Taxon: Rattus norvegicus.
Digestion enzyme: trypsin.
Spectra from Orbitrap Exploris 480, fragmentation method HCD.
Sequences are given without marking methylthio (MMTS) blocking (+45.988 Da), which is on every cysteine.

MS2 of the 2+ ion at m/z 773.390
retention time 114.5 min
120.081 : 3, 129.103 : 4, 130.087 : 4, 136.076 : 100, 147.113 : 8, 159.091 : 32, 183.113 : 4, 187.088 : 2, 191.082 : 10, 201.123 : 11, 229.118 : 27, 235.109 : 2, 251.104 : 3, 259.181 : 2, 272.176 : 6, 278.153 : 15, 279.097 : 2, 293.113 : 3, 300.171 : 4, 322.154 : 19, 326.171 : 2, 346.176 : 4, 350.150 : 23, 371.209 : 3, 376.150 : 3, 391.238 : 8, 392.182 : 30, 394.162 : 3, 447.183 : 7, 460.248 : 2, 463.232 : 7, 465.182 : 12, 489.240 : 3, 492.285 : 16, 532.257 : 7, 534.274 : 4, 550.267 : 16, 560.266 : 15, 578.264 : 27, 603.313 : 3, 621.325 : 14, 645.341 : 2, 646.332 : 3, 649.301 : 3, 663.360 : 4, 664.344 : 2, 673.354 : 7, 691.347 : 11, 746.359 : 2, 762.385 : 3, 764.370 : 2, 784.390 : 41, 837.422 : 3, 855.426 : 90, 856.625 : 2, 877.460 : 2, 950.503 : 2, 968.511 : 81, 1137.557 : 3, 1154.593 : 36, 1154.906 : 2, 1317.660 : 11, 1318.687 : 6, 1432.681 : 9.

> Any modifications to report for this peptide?
None to report.

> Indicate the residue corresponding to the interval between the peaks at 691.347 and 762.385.
Gap of 71.038 observed, consistent with residue mass 71.037 for alanine (A).

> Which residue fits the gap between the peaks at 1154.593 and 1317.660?
The residue mass of tyrosine (Y) is 163.063, which matches the gap of 163.067.

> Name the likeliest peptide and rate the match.
1) LDYWLAYETIMK, confident

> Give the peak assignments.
{"129.103": "y1-H2O", "130.087": "y1-NH3", "136.076": "imm. Y", "147.113": "y1", "159.091": "imm. W", "201.123": "a2", "229.118": "b2", "235.109": "int(AY)", "251.104": "int(DY-CO)", "272.176": "int(WL-CO)", "278.153": "y2", "279.097": "int(DY)", "293.113": "int(YE)", "300.171": "int(WL)", "322.154": "int(YW-CO)", "350.150": "int(YW)", "371.209": "int(WLA)", "376.150": "int(YET-H2O)", "391.238": "y3", "392.182": "b3", "394.162": "int(YET)", "463.232": "int(YWL)", "492.285": "y4", "534.274": "int(YWLA)", "550.267": "a4", "578.264": "b4", "603.313": "y5-H2O", "621.325": "y5", "691.347": "b5", "762.385": "b6", "784.390": "y6", "837.422": "y7-H2O", "855.426": "y7", "950.503": "y8-H2O", "968.511": "y8", "1137.557": "y9-NH3", "1154.593": "y9", "1317.660": "y10", "1432.681": "y11"}

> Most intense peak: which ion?
The identity of the m/z 136.076 peak is imm. Y: the immonium ion of tyrosine.

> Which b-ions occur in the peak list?
b2, b3, b4, b5 and b6.